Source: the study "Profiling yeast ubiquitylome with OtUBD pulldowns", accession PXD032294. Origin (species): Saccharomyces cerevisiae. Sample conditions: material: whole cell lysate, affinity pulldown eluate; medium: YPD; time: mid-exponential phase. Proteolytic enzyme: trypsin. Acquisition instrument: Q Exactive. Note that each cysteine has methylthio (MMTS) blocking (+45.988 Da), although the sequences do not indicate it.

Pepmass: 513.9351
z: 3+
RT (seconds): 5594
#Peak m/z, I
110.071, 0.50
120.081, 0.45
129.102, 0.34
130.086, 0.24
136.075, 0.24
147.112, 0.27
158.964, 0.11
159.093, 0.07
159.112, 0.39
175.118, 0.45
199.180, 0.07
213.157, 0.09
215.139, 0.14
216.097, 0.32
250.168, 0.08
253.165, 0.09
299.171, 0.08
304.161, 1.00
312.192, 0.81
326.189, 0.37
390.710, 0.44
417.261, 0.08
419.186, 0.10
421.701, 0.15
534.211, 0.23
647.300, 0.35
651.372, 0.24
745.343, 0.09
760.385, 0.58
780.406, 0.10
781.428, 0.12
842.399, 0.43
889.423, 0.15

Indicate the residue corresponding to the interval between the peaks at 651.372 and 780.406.
The step is 129.034; glutamate (E) has residue mass 129.043 and matches it.

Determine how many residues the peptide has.
Number of residues: 12.

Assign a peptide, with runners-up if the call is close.
LRFPHELIDDER
Confidence: 0.99
Not ruled out: nothing close

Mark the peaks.
* 175.118 = y1+
* 304.161 = y2+
* 419.186 = y3+
* 534.211 = y4+
* 647.300 = y5+
* 760.385 = y6+
* 889.423 = y7+
* 417.261 = b3+
* 651.372 = b5+
* 326.189 = b5++
* 780.406 = b6+
* 390.710 = b6++
* 253.165 = b2-NH3+
* 110.071 = H immonium
* 120.081 = F immonium

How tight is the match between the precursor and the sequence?
That is an error of -0.4 ppm, since the calculated m/z is 513.9353.